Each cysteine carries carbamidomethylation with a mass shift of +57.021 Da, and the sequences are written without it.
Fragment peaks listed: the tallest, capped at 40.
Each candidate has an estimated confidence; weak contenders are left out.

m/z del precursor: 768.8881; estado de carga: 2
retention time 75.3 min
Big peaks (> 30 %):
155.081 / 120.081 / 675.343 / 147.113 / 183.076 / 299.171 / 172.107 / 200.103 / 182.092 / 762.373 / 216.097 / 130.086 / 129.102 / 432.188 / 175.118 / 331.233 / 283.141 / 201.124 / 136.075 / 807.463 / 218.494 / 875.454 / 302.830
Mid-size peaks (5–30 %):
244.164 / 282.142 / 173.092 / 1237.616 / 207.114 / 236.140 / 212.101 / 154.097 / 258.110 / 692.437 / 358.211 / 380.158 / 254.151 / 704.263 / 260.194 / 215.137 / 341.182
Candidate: EAGASFVISPGYNPK, 99%
Elemental formula: C70H105N17O22
Calculated monoisotopic mass: 1535.7620 Da
Error: -0.2 ppm
Cleavages seen: 7 of 14
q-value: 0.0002
Observed mass: 1535.762 Da
Peak identities:
mz,ion
147.11,y1
244.16,y2
358.21,y3
675.34,y6
762.37,y7
875.45,y8
258.11,b3
129.10,y1-H2O
130.09,y1-NH3
341.18,y3-NH3
183.08,b2-H2O
173.09,a2
200.10,int AGA
216.10,int GAS
432.19,int PGYN
120.08,immonium F
136.08,immonium Y

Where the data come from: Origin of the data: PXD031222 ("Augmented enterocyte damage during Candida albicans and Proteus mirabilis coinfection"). Species listed for the study: Candida albicans and Proteus mirabilis HI4320. The sample was digested using trypsin. Mass spectrometer: Q Exactive HF.